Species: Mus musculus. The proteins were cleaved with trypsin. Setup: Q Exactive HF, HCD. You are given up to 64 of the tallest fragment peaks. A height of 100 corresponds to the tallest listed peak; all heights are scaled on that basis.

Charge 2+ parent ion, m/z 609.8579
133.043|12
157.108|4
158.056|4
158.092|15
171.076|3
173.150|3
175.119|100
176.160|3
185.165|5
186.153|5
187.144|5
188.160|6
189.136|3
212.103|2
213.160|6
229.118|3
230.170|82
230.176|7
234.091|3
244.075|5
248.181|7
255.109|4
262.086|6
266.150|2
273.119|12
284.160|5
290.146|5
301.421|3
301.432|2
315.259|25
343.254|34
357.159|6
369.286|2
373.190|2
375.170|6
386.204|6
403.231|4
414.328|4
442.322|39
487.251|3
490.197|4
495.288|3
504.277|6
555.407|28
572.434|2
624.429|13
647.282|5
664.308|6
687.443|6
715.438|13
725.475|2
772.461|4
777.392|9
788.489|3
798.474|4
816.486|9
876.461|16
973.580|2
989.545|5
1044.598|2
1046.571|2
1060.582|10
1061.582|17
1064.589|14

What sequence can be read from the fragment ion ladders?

In neutral form, the 2+ precursor at m/z 609.8579 has a mass of 1217.701 Da.

y series, read from the C-terminus, beginning at water plus a proton (19.018):
y1 175.119: +156.101 = R
y2 290.146: +115.027 = D
y3 403.231: +113.085 = L/I
y4 504.277: +101.046 = T
y5 664.308: +160.031 = C(+57.02)
y6 777.392: +113.084 = L/I
y7 876.461: +99.069 = V
Intact peptide (MH+) less the final y ion: 342.25 = L/I with the terminal +229.16

Start at 1.007 (a proton) and follow the b series from the N-terminus:
b1 343.254: +342.247 = L/I with the terminal +229.16
b2 442.322: +99.068 = V
b3 555.407: +113.085 = L/I
b4 715.438: +160.031 = C(+57.02)
b5 816.486: +101.048 = T
b7 1044.598: +228.112 = a gap that fits D + L/I, or E + V, or M + P (order open)
Last b ion to MH+ minus water: 156.10 = R

This spectrum was matched to (+229.16)-IVLC(+57.02)TLDR, which has a computed mass of 1217.700 Da. These steps cannot tell L from I.

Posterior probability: 0.99
Explained peaks:
y1	175.12
y2	290.15
y3	403.23
y4	504.28
y5	664.31
y6	777.39
y7	876.46
b1	343.25
b2	442.32
b3	555.41
b4	715.44
b5	816.49
b7	1044.60
y1-H2O	157.11
y1-NH3	158.09
y2-NH3	273.12
y3-NH3	386.20
y4-NH3	487.25
y5-NH3	647.28
b5-H2O	798.47
a1	315.26
a2	414.33
a4	687.44
a5	788.49
internal VL-CO	185.17
internal VL	213.16
internal LD	229.12
internal C(+57.02)T-CO	234.09
internal C(+57.02)T-H2O	244.08
internal C(+57.02)T	262.09
internal LC(+57.02)T-H2O	357.16
internal VLC(+57.02)	373.19
internal LC(+57.02)T	375.17
internal C(+57.02)TLD	490.20
immonium C(cam)	133.04
tag ion	230.17